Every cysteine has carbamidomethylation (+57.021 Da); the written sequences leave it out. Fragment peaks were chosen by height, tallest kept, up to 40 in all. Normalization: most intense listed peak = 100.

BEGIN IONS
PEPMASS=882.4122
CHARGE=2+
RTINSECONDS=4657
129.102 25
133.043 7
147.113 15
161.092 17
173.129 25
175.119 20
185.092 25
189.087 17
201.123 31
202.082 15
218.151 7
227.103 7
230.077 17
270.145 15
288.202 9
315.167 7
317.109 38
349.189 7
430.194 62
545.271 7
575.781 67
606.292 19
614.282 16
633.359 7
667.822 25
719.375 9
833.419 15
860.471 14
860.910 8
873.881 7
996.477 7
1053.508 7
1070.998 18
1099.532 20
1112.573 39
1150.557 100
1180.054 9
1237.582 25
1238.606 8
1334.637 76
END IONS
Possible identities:
* LSNDPSPGYNIEQMAK (prob. 0.90)
Mods: none | Chemical formula: C75H118N20O27S | Calculated monoisotopic mass: 1762.8196 Da | Mass error: -5.5 ppm | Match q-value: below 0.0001 | Protein match: Probable tRNA N6-adenosine threonylcarbamoyltransferase (osgep, A7SXZ6) | Position in protein: 170-185 | Protein's organism: Nematostella vectensis | Observed mass: 1762.810 Da
Explained peaks: 1150.56 is y10, 1334.64 is y12, 575.78 is y10(2+), 430.19 is b4, 317.11 is SND internal, 201.12 is b2, 173.13 is a2, 667.82 is y12(2+), 185.09 is PS internal, 129.10 is y1-H2O, 1237.58 is y11, 606.29 is y5, 230.08 is ND internal, 614.28 is b6, 147.11 is y1, 833.42 is y7, 202.08 is SN internal, 719.38 is y6, 315.17 is b3, 996.48 is y8, 545.27 is PGYNI internal, 349.19 is y3, 218.15 is y2, 1053.51 is y9

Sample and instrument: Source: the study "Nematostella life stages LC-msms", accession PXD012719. Sampled organism(s): Nematostella vectensis. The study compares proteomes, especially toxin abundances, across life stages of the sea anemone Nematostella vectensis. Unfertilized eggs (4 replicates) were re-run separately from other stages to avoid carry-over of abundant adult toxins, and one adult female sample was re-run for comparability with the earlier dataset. Protein cleavage by trypsin. Fragment spectra were generated by HCD and measured on Q Exactive.